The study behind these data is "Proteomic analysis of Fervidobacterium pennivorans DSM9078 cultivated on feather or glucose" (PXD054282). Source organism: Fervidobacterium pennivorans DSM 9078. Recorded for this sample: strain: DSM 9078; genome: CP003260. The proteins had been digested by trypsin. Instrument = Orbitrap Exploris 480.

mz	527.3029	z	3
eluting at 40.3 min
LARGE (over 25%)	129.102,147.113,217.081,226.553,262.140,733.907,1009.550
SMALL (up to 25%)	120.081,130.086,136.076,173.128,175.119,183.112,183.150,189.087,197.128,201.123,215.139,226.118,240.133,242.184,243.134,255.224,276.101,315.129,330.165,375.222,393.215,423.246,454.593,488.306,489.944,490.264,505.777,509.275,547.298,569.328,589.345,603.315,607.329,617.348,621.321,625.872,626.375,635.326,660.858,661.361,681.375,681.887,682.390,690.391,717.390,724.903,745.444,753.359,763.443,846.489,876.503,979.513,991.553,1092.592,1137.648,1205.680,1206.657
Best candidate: ISELKYTKEIIDK
Probability: 99%
Other candidates: none
Modified residues: none | Formula: C72H122N16O23 | Precursor error: -0.0 ppm | Cleavages seen: 12 of 12 | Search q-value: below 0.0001 | From protein: ABC-type transport system, periplasmic component/surface lipoprotein (Ferpe_0004, H9U9H4) | Taxon: Fervidobacterium pennivorans
Fragment annotation:
147.113: y1
262.140: y2
375.222: y3
488.306: y4
617.348: y5
745.444: y6
846.489: y7
1009.550: y8
1137.648: y9
569.328: y9²⁺
625.872: y10²⁺
690.391: y11²⁺
733.907: y12²⁺
201.123: b2
330.165: b3
1092.592: b9
1205.680: b10
717.390: b12²⁺
129.102: y1-H2O
130.086: y1-NH3
991.553: y8-H2O
681.887: y11-NH3²⁺
724.903: y12-H2O²⁺
183.112: b2-H2O
173.128: a2
189.087: SE-CO internal
215.139: EL-CO internal
217.081: SE internal
242.184: LK internal
243.134: EL internal
393.215: KYT internal
136.076: imm. Y
682.390: y11-NH3²⁺ isotope